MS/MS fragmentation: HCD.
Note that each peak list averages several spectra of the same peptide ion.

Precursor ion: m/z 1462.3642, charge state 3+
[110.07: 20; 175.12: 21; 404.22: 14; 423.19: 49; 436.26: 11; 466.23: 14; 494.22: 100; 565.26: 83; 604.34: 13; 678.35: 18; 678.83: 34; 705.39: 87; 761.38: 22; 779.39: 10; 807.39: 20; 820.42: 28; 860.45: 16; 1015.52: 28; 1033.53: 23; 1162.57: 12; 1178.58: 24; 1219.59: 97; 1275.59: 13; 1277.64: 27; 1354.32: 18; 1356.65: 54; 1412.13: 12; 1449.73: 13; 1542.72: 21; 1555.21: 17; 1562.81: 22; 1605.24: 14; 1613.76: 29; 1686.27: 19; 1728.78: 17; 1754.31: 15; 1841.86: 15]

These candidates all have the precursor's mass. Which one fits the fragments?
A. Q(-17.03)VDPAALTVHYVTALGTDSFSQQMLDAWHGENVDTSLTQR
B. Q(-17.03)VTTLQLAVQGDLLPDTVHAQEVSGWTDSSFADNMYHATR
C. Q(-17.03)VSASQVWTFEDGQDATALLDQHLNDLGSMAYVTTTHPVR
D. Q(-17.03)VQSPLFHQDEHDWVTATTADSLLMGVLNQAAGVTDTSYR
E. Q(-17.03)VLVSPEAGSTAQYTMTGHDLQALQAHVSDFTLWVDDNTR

A, that is, Q(-17.03)VDPAALTVHYVTALGTDSFSQQMLDAWHGENVDTSLTQR.

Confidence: confident
Identified fragments:
110.07 → imm(H)
175.12 → y1
404.22 → y3
423.19 → b4
466.23 → a5
494.22 → b5
565.26 → b6
604.34 → y5
678.35 → b7
678.83 → y12²⁺
705.39 → y6
761.38 → b8-H2O
779.39 → b8
807.39 → y14²⁺
820.42 → y7
860.45 → b9-H2O
1015.52 → b10
1033.53 → y9
1162.57 → y10
1178.58 → b11
1219.59 → y11
1275.59 → y22²⁺
1277.64 → b12
1356.65 → y12
1412.13 → y25²⁺
1449.73 → b14
1542.72 → y13
1562.81 → b15
1613.76 → y14
1728.78 → y15
1754.31 → y31²⁺
1841.86 → y16